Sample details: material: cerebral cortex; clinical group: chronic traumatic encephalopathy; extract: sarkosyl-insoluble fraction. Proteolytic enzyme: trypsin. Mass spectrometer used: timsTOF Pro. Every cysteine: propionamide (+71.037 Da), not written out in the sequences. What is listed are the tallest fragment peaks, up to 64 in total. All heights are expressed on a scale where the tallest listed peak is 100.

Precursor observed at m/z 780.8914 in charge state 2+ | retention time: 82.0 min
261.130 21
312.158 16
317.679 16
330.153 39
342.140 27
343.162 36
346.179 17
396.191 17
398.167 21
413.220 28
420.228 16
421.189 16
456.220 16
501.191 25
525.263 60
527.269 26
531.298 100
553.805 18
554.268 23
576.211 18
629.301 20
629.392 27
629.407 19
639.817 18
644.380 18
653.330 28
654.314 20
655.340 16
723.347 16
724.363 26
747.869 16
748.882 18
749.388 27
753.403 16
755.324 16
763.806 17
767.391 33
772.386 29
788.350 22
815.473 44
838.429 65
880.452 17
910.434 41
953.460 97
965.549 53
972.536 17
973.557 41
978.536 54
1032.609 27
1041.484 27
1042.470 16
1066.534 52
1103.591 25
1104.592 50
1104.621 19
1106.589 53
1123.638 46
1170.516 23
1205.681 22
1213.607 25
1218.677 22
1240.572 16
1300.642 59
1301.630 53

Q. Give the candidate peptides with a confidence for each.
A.
1. LM[Oxidation]SFLDALETGYGK	firm

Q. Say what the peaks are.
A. {"y9": 953.460, "y8": 838.429, "y5": 525.263, "y12": 1300.642, "y10": 1066.534, "b3-H2O": 330.153, "y7": 767.391, "precursor-NH3^2": 772.386, "y7-H2O": 749.388, "y11": 1213.607, "b2": 261.130, "y6": 654.314, "precursor-CH4SO^2": 748.882, "b6": 723.347}

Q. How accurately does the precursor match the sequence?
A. The calculated m/z is 780.8843, so the error is +9.0 ppm.